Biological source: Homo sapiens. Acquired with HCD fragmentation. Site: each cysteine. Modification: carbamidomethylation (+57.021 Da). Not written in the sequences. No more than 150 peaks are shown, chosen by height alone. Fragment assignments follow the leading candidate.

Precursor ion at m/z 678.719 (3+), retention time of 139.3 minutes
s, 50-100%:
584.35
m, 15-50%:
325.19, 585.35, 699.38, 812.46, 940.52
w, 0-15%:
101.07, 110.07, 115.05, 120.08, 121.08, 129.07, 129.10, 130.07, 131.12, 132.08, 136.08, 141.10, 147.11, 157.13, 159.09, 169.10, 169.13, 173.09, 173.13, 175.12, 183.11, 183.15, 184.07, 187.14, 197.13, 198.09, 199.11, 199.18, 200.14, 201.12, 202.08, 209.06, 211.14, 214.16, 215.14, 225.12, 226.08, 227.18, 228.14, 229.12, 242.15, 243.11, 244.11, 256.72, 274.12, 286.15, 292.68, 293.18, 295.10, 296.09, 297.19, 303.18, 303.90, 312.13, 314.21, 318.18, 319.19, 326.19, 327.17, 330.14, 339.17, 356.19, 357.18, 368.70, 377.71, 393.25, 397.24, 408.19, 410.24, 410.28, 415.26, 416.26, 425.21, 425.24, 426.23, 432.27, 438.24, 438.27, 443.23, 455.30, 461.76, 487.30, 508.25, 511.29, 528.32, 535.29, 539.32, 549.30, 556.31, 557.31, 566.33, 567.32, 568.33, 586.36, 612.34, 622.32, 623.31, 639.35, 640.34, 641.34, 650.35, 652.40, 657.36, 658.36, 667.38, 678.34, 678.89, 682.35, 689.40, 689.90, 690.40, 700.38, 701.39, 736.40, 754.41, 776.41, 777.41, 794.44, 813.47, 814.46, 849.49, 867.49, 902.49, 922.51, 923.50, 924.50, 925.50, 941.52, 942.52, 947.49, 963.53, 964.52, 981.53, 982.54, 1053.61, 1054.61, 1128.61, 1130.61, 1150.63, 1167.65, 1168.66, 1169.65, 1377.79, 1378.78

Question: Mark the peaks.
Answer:
mz,ion
175.12,y1 +R
303.18,y2 +Q
416.26,y3 +I
487.30,y4 +A
584.35,y5 +P
292.68,y5++
699.38,y6 +D
812.46,y7 +I
940.52,y8 +Q
1053.61,y9 +L
1167.65,y10 +N
1377.79,y12 +PL
689.40,y12++
243.11,b2 +NQ
330.14,b3 +S
443.23,b4 +L
556.31,b5 +L
657.36,b6 +T
754.41,b7 +P
867.49,b8 +L
981.53,b9 +N
286.15,y2-NH3
567.32,y5-NH3
682.35,y6-NH3
922.51,y8-H2O
923.50,y8-NH3
461.76,y8-H2O++
1150.63,y10-NH3
226.08,b2-NH3
312.13,b3-H2O
425.21,b4-H2O
639.35,b6-H2O
736.40,b7-H2O
849.49,b8-H2O
963.53,b9-H2O
964.52,b9-NH3
528.32,a5
141.10,int(PA-CO)
169.10,int(PA)
173.13,int(SL-CO)
183.11,int(SL-H2O)
183.15,int(PL-CO)
187.14,int(LT-CO)
197.13,int(LT-H2O)
199.11,int(TP)
199.18,int(LL-CO)
200.14,int(LN-CO)
201.12,int(SL)
211.14,int(PL)
214.16,int(LQ-CO)
215.14,int(LT)
227.18,int(LL)
228.14,int(LN)
229.12,int(ID)
242.15,int(LQ)
314.21,int(SLL)
325.19,int(PLN)
356.19,int(NLQ)
357.18,int(QID)
410.24,int(PAIQ)
415.26,int(SLLT)
426.23,int(TPLN)
438.27,int(PLNL)
566.33,int(PLNLQ)
101.07,immonium Q
244.11,b2 M+1
293.18,y5++ M+1
326.19,int(PLN) M+1
557.31,b5 M+1
568.33,y5-NH3 M+1
585.35,y5 M+1
586.36,y5 M+2
658.36,b6 M+1
689.90,y12++ M+1
690.40,y12++ M+2
700.38,y6 M+1
701.39,y6 M+2
813.47,y7 M+1
814.46,y7 M+2
924.50,y8-NH3 M+1
925.50,y8-NH3 M+2
941.52,y8 M+1
942.52,y8 M+2
982.54,b9 M+1
1054.61,y9 M+1
1168.66,y10 M+1
1378.78,y12 M+1

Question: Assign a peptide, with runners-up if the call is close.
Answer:
1) NQSLLTPLNLQIDPAIQR - firm, 99%

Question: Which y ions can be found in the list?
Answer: y1, y2, y3, y4, y5, y6, y7, y8, y9, y10 and y12.

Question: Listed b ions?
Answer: b2, b3, b4, b5, b6, b7, b8 and b9.